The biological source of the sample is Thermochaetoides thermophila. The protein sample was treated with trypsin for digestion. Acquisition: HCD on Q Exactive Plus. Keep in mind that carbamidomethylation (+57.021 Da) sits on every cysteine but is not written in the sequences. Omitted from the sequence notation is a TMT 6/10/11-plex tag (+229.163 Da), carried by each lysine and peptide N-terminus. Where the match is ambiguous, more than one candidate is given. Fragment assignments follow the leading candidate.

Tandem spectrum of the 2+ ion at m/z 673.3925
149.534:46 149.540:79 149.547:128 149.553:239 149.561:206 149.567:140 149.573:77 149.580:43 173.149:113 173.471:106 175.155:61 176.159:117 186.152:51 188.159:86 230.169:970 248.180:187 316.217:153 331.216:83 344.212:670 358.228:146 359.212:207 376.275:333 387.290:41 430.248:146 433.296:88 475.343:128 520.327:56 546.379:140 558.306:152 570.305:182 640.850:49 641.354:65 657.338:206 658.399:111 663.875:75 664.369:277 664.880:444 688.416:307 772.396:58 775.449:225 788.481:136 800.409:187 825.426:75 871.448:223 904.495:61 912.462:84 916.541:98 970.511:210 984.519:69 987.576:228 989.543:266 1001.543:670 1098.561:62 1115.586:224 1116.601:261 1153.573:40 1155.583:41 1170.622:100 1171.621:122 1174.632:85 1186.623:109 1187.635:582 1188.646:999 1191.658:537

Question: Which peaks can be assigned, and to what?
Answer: 230.169 -> whole tag | 331.216 -> a1 | 359.212 -> b1 | 376.275 -> y1 | 430.248 -> b2 | 475.343 -> y2 | 546.379 -> y3 | 558.306 -> b3 | 664.880 -> parent-NH3++ | 788.481 -> y5 | 800.409 -> b5 | 871.448 -> b6 | 916.541 -> y6 | 970.511 -> b7 | 987.576 -> y7

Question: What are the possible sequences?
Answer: EAQNQAVK
Estimated confidence: very high
Not ruled out: none found